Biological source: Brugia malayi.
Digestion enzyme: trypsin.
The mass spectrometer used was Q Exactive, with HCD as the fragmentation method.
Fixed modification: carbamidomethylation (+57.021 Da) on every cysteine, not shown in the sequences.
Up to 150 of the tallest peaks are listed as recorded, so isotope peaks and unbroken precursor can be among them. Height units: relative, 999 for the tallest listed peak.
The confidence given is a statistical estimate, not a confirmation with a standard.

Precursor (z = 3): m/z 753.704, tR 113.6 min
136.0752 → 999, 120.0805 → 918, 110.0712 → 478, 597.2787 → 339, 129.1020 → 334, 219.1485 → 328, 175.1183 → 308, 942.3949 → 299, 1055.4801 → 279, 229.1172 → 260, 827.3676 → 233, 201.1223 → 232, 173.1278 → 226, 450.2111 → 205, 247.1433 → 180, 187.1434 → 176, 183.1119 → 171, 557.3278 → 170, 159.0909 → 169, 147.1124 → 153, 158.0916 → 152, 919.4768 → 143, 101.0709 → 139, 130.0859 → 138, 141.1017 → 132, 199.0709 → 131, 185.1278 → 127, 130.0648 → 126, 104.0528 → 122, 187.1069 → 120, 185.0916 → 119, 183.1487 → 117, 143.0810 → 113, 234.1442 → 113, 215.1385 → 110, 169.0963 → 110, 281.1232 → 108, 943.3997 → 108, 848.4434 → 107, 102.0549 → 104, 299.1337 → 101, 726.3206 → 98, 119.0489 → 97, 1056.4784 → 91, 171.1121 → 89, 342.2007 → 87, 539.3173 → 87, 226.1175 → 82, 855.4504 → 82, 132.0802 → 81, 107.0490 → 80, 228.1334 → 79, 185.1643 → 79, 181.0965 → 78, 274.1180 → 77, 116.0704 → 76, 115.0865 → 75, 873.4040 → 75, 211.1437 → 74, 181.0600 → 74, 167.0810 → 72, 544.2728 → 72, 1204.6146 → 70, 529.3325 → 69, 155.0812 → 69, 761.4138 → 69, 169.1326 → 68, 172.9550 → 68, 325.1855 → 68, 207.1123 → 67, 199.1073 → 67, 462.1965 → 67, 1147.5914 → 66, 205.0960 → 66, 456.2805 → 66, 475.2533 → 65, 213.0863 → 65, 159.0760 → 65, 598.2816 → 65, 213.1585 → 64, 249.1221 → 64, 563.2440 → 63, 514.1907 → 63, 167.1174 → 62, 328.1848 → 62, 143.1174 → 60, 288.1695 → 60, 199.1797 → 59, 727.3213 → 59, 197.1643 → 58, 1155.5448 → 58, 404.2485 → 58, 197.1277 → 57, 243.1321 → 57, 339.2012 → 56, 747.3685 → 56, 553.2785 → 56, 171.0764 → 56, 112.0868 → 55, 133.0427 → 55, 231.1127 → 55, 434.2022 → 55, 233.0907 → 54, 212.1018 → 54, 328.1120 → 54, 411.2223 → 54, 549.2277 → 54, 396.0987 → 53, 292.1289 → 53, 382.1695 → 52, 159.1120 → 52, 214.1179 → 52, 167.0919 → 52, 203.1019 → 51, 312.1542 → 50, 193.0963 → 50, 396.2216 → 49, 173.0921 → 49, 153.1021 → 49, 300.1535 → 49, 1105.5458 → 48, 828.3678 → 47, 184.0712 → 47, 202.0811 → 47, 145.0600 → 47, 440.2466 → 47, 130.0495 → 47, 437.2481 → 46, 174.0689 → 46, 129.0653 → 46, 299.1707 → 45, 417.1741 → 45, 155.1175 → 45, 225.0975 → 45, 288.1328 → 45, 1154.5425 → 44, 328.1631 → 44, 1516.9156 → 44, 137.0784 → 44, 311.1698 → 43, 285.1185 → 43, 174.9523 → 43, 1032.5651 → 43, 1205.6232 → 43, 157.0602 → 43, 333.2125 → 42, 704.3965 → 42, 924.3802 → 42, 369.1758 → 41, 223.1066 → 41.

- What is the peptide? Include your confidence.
  KIDVTPSNYSVLDTEFGSMR
ID confidence: very strong, 99%
Close rivals: n/a

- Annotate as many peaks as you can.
  - 102.0549: E immonium
- 104.0528: M immonium
- 112.0868: R-NH3 immonium
- 120.0805: F immonium
- 136.0752: Y immonium
- 137.0784: Y immonium iso1
- 158.0916: y1-NH3
- 175.1183: y1
- 274.1180: FGS-H2O internal
- 281.1232: PSN-H2O internal
- 292.1289: FGS internal
- 299.1337: PSN internal
- 328.1848: IDV internal
- 339.2012: b3-H2O
- 450.2111: y4
- 456.2805: b4
- 462.1965: PSNY internal
- 529.3325: a5
- 539.3173: b5-H2O
- 544.2728: b10-H2O++
- 549.2277: PSNYS internal
- 553.2785: b10++
- 557.3278: b5
- 597.2787: y5
- 598.2816: y5 iso1
- 726.3206: y6
- 727.3213: y6 iso1
- 827.3676: y7
- 828.3678: y7 iso1
- 855.4504: b8
- 924.3802: y8-H2O
- 942.3949: y8
- 943.3997: y8 iso1
- 1055.4801: y9
- 1056.4784: y9 iso1
- 1105.5458: b10
- 1154.5425: y10
- 1155.5448: y10 iso1
- 1204.6146: b11
- 1205.6232: b11 iso1

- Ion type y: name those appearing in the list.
  y1, y4, y5, y6, y7, y8, y9 and y10.

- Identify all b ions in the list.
  b4, b5, b8, b10 and b11.

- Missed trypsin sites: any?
  The chain stayed uncut after K1, which makes 1.